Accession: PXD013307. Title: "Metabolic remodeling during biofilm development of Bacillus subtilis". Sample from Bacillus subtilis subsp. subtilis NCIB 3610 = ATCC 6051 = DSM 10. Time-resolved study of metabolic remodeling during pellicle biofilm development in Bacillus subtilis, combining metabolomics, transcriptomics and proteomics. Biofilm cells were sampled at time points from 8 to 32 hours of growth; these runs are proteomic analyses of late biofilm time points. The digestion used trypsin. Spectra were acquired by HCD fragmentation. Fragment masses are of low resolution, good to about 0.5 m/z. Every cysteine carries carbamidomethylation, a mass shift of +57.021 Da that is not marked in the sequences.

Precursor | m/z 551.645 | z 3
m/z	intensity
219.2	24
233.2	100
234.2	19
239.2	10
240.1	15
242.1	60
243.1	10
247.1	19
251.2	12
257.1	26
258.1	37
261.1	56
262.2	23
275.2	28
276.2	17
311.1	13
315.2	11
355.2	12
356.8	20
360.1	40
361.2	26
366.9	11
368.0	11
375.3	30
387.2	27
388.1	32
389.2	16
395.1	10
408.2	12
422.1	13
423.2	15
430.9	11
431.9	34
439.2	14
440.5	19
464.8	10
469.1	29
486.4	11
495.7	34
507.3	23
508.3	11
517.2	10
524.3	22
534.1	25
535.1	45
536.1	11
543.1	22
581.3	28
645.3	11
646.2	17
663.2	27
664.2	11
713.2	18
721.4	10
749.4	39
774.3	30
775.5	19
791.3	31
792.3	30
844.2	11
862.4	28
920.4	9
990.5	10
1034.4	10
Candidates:
#1 FLVFLNGAQQFIQK (99%)
Mods: none
Chemical formula: C80H121N19O19
Calculated mass: 1651.9086 Da
Intensity explained: 40%
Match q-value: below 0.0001
Protein: Sublancin immunity protein SunI (sunI, O31989)
Order taken from the database: F1-L2, L5-Q9, I12-K14
What each peak is:
219.2	24	?
233.2	100	a2
234.2	19	?
239.2	10	?
240.1	15	?
242.1	60	?
243.1	10	?
247.1	19	?
251.2	12	?
257.1	26	?
258.1	37	y2-NH3
261.1	56	b2
262.2	23	?
275.2	28	?
276.2	17	?
311.1	13	?
315.2	11	?
355.2	12	?
356.8	20	?
360.1	40	b3
361.2	26	?
366.9	11	?
368.0	11	?
375.3	30	?
387.2	27	?
388.1	32	y3
389.2	16	?
395.1	10	?
408.2	12	?
422.1	13	?
423.2	15	?
430.9	11	?
431.9	34	y7^2 or b8^2
439.2	14	?
440.5	19	?
464.8	10	?
469.1	29	?
486.4	11	?
495.7	34	b9^2
507.3	23	b4
508.3	11	b4+i
517.2	10	y9^2 or y4-H2O
524.3	22	?
534.1	25	?
535.1	45	y4
536.1	11	y4+i
543.1	22	?
581.3	28	?
645.3	11	y5-H2O
646.2	17	y5-NH3
663.2	27	y5
664.2	11	y5+i
713.2	18	?
721.4	10	?
749.4	39	?
774.3	30	?
775.5	19	?
791.3	31	y6 or b7
792.3	30	?
844.2	11	?
862.4	28	y7 or b8
920.4	9	?
990.5	10	b9
1034.4	10	?